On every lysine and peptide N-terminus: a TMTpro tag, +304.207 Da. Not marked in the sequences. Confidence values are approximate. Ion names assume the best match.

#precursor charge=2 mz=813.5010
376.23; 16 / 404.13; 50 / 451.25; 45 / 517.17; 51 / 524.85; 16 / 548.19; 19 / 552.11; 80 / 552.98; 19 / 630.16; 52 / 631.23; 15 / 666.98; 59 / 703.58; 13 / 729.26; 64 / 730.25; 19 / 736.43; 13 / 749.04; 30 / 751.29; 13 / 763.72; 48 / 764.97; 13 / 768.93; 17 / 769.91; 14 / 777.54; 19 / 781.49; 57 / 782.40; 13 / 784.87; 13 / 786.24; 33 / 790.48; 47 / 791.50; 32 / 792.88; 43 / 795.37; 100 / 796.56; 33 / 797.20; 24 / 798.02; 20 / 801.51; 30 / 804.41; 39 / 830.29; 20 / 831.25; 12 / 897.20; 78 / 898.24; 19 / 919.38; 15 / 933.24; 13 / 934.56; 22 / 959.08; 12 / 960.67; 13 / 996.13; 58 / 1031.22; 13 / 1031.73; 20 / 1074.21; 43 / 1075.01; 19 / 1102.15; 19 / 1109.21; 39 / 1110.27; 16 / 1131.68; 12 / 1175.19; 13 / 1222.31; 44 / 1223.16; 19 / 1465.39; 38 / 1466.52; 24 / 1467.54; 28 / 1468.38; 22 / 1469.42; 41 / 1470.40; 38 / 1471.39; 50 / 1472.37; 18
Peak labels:
  552.11 y(2)
  897.20 y(5)
  729.26 b(4)
  666.98 y(3)
  996.13 y(6)
  630.16 b(3)
  517.17 b(2)
  404.13 b(1)
  451.25 y(1)
  1222.31 y(8)
  1074.21 b(7)
  804.41 parent-H2O++
  1109.21 y(7)
  830.29 b(5)
  552.98 y(2) M+1
  898.24 y(5) M+1
  1223.16 y(8) M+1
  730.25 b(4) M+1
  1110.27 y(7) M+1
  631.23 b(3) M+1
  831.25 b(5) M+1
Likeliest peptide: VLLVTEDTK, high, 99%
Modifications: only the fixed ones | Calculated mass: 1624.9897 Da | Bond coverage: 8 of 8 | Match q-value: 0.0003 | Observed mass: 1624.987 Da

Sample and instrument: Organism of origin: Bacillus phage SPO1. Experimental condition: material: phage-infected cell lysate; extract: soluble protein after heat treatment (PISA); multiplexed conditions: buffer control, 3′3′-cGAMP 200 µM, 3′3′-cGG 200 µM; heat gradient 48–58 °C. Digestion was done with trypsin. MS instrument: Orbitrap Eclipse | fragmentation: CID. Fragments were measured at unit resolution, so match them within 0.5 m/z.